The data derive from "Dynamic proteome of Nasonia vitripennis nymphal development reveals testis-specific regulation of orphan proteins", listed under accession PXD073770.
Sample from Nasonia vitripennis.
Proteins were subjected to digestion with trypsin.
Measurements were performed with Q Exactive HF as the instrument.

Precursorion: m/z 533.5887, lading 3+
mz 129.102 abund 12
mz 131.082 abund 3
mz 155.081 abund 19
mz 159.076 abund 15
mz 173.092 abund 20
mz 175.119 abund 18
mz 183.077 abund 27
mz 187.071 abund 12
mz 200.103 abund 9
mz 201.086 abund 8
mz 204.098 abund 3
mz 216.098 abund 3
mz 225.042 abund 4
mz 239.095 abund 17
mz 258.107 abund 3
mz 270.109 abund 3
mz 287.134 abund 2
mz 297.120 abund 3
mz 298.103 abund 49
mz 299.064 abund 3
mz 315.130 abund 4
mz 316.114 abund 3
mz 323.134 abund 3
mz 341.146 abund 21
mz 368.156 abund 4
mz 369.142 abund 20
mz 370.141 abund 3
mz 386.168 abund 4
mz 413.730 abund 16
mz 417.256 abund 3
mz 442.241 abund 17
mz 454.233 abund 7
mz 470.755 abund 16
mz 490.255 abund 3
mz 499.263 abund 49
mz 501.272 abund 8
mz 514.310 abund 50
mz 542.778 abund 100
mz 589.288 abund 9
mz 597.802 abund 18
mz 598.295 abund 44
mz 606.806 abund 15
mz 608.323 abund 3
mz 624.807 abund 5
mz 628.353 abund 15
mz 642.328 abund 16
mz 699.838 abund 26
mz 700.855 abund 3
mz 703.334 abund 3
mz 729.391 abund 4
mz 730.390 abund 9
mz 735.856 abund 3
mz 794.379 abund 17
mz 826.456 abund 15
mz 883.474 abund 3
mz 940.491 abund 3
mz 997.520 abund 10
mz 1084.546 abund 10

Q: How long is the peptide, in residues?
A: It has 16 residues.

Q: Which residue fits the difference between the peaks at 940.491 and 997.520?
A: The separation is 57.029, consistent with glycine (G) at residue mass 57.021.

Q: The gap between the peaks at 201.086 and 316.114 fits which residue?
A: The peaks are 115.028 apart, matching aspartate (D) with residue mass 115.027.

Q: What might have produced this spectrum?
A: EADAQSGGGPTNPNKR - 99%

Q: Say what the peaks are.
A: internal-GP (155.081), internal-AD-CO (159.076), a2 (173.092), y1 (175.119), b2-H2O (183.077), internal-AD (187.071), internal-AQ (200.103), b2 (201.086), internal-QS (216.098), internal-ADA (258.107), internal-AQS (287.134), b3-H2O (298.103), internal-DAQ (315.130), b3 (316.114), b4-H2O (369.142), internal-ADAQ (386.168), y7²⁺ (413.730), y3 (417.256), y8²⁺ (442.241), y9²⁺ (470.755), y10-H2O²⁺ (490.255), y10²⁺ (499.263), y4 (514.310), y11²⁺ (542.778), y12-H2O²⁺ (597.802), y12-NH3²⁺ (598.295), y12²⁺ (606.806), y5 (628.353), y13²⁺ (642.328), y14²⁺ (699.838), y6 (729.391), y7 (826.456), y8 (883.474), y9 (940.491), y10 (997.520), y11 (1084.546)

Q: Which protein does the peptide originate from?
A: K Homology domain-containing protein (A0A7M7QJJ6), residues 4 to 19 (other genes whose proteins hold it: 1).

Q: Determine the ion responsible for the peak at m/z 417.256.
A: m/z 417.256 corresponds to y3, i.e. the last 3 residues (NKR), charge 1+.

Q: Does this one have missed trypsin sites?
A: After K15; 1 in total.

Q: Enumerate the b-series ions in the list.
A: b2 and b3.